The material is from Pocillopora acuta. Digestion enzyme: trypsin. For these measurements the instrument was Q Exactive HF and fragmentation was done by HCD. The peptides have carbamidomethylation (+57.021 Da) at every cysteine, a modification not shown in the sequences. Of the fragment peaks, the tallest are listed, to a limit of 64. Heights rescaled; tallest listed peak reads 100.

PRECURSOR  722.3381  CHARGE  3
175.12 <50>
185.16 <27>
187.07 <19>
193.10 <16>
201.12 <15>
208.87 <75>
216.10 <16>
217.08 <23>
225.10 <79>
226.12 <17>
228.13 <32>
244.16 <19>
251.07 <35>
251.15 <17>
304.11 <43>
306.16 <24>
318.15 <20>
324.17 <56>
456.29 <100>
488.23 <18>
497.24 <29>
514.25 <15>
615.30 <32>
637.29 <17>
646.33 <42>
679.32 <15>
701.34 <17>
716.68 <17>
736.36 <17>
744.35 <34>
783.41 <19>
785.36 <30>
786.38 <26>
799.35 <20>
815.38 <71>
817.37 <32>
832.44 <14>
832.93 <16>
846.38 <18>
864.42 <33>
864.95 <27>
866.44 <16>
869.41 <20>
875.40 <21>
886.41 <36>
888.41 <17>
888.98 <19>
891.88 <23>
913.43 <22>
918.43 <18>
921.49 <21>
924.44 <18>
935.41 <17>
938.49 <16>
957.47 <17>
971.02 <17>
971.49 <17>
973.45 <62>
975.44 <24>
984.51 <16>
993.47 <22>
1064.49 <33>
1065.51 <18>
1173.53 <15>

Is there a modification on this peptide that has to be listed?
Nope.

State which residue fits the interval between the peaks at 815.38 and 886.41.
Gap 71.03: alanine (A), residue mass 71.04.

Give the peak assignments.
y1 = 175.12 | y2 = 306.16 | b8-H2O²⁺ = 488.23 | b8²⁺ = 497.24 | y4 = 514.25 | y5 = 615.30 | b5 = 637.29 | y18³⁺ = 679.32 | b6 = 736.36 | y6 = 744.35 | y7 = 815.38 | b15-H2O²⁺ = 817.37 | b7 = 864.42 | y8-NH3 = 869.41 | y8 = 886.41 | y16-H2O²⁺ = 888.41 | y9 = 973.45 | b8-H2O = 975.44 | b8 = 993.47 | b9 = 1064.49

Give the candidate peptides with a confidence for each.
ELEHQVQEAQSAAETAHMR
Estimated confidence: 99%
Other contenders: -